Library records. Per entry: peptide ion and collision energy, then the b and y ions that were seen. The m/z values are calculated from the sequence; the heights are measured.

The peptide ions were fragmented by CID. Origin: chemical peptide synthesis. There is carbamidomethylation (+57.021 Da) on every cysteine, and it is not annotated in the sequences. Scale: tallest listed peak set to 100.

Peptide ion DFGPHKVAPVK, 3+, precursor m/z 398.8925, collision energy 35
123.594:1% [y2++]
147.113:3% [y1]
172.121:1% [y3++]
207.639:1% [y4++]
246.181:1% [y2]
257.173:1% [y5++]
263.103:12% [b2]
277.622:1% [b5++]
320.124:1% [b3]
321.221:8% [y6++]
341.669:1% [b6++]
343.234:7% [y3]
389.750:8% [y7++]
391.203:3% [b7++]
414.271:5% [y4]
426.722:4% [b8++]
438.277:10% [y8++]
466.787:100% [y9++]
475.248:1% [b9++]
513.340:5% [y5]
524.782:12% [b10++]
540.322:7% [y10++]
554.236:3% [b5]
641.434:1% [y6]
682.331:1% [b6]
778.493:1% [y7]
781.399:1% [b7]
852.436:1% [b8]

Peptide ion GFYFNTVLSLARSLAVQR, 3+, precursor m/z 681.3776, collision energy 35
205.097:3% [b2]
237.145:1% [y4++]
293.687:1% [y5++]
303.178:2% [y2]
337.203:1% [y6++]
368.160:16% [b3]
402.246:7% [y3]
415.254:4% [y7++]
450.772:8% [y8++]
473.283:25% [y4]
507.314:8% [y9++]
515.229:7% [b4]
550.830:23% [y10++]
586.367:8% [y5]
607.372:50% [y11++]
629.272:9% [b5]
656.907:19% [y12++]
673.399:8% [y6]
685.367:1% [b12++]
707.430:21% [y13++]
730.320:3% [b6]
764.452:52% [y14++]
785.425:16% [b14++]
820.943:10% [b15++]
829.388:15% [b7]
829.500:15% [y7]
837.986:76% [y15++]
870.478:4% [b16++]
919.518:100% [y16++]
934.507:4% [b17++]
942.472:2% [b8]
1013.621:1% [y9]
1029.504:3% [b9]
1100.653:1% [y10]
1142.588:1% [b10]
1213.625:1% [b11]
1213.738:1% [y11]
1312.806:1% [y12]
1369.726:1% [b12]
1413.854:1% [y13]

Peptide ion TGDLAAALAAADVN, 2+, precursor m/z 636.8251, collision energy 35
232.129:2% [y2]
347.156:14% [y3]
418.193:25% [y4]
458.225:9% [b5]
489.230:59% [y5]
529.262:15% [b6]
560.267:100% [y6]
600.299:55% [b7]
673.352:37% [y7]
713.383:99% [b8]
744.389:23% [y8]
784.420:70% [b9]
815.426:19% [y9]
855.457:27% [b10]
886.463:4% [y10]
926.494:49% [b11]
1041.521:15% [b12]
1140.589:58% [b13]

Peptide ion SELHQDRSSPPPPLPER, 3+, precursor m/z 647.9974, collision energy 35
201.111:1% [y3++]
217.082:4% [b2]
234.116:1% [b4++]
257.653:1% [y4++]
298.145:1% [b5++]
304.162:1% [y2]
306.179:3% [y5++]
330.166:1% [b3]
354.706:48% [y6++]
401.214:8% [y3]
403.232:43% [y7++]
433.709:5% [b7++]
451.758:100% [y8++]
467.225:12% [b4]
477.225:7% [b8++]
495.274:3% [y9++]
514.298:9% [y4]
520.741:39% [b9++]
538.790:47% [y10++]
569.268:43% [b10++]
595.283:14% [b5]
611.351:48% [y5]
616.841:23% [y11++]
617.794:49% [b11++]
666.321:12% [b12++]
674.354:18% [y12++]
708.404:90% [y6]
710.310:11% [b6]
714.847:2% [b13++]
738.384:57% [y13++]
771.389:8% [b14++]
805.457:79% [y7]
806.913:60% [y14++]
819.915:1% [b15++]
863.455:23% [y15++]
866.411:4% [b7]
884.437:12% [b16++]
902.509:34% [y8]
953.444:4% [b8]
989.541:3% [y9]
1040.476:61% [b9]
1076.573:2% [y10]
1137.528:2% [b10]
1234.581:1% [b11]
1331.634:1% [b12]
1541.771:1% [b14]
1638.823:1% [b15]

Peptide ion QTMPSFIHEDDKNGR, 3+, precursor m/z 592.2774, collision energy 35
175.119:1% [y1]
230.114:6% [b2]
232.140:1% [y2]
237.643:3% [y4++]
295.156:21% [y5++]
346.183:5% [y3]
352.670:2% [y6++]
361.154:2% [b3]
417.191:4% [y7++]
458.207:1% [b4]
471.729:2% [b8++]
474.278:13% [y4]
485.720:35% [y8++]
536.250:2% [b9++]
542.263:26% [y9++]
545.239:1% [b5]
589.305:3% [y5]
615.797:11% [y10++]
651.277:2% [b11++]
659.313:23% [y11++]
692.307:1% [b6]
704.332:6% [y6]
707.839:100% [y12++]
715.324:1% [b12++]
772.346:1% [b13++]
773.359:40% [y13++]
800.857:2% [b14++]
805.391:1% [b7]
823.883:3% [y14++]
833.375:6% [y7]
942.450:1% [b8]
970.434:4% [y8]
1071.493:1% [b9]
1083.518:1% [y9]